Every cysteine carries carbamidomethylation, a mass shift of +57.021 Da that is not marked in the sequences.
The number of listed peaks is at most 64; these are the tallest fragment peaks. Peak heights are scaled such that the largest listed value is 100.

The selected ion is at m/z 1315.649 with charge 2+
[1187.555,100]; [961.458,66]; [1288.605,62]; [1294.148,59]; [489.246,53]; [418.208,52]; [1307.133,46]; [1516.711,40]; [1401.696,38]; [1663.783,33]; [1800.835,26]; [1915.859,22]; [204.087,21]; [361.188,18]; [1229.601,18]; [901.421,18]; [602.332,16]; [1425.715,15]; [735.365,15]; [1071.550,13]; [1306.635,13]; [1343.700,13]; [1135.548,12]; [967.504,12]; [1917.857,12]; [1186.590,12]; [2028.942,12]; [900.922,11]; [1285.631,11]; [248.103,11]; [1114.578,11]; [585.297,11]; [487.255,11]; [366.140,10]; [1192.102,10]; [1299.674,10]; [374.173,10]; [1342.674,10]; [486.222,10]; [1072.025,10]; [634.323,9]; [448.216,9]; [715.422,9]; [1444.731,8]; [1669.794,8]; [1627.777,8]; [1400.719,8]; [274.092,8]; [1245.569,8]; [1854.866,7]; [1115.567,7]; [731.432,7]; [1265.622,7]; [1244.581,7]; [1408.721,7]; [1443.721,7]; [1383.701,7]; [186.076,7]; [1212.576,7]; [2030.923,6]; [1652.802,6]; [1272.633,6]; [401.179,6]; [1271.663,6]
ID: [+43.0058]-GFLGALLDHFDITPEPETSVTGDR (confidence 0.85)
Mods: carbamylation on the N-terminus
Molecular formula: C116H176N30O40
Monoisotopic mass: 2629.2660 Da
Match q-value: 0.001
Matched peaks:
448.22  y4
634.32  y6
735.37  y7
961.46  y9
1187.56  y11
1288.61  y12
1401.70  y13
1516.71  y14
1663.78  y15
1800.84  y16
900.92  y16++
1915.86  y17
2028.94  y18
1135.55  y21++
1192.10  y22++
1265.62  y23++
248.10  b2
361.19  b3
418.21  b4
489.25  b5
602.33  b6
715.42  b7
967.50  b9
1114.58  b10
1229.60  b11
1342.67  b12
1443.72  b13
1669.79  b15
1383.70  y13-H2O
1425.72  b13-H2O
1306.64  precursor-H2O++
1307.13  precursor-NH3++
901.42  y16++ M+1
1444.73  b13 M+1

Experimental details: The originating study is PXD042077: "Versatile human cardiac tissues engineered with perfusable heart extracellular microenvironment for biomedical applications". Sample organism: Sus scrofa domesticus. The sample: material: decellularized heart extracellular matrix hydrogel. Enzyme used for proteolysis: trypsin. Setup: Q Exactive HF, HCD.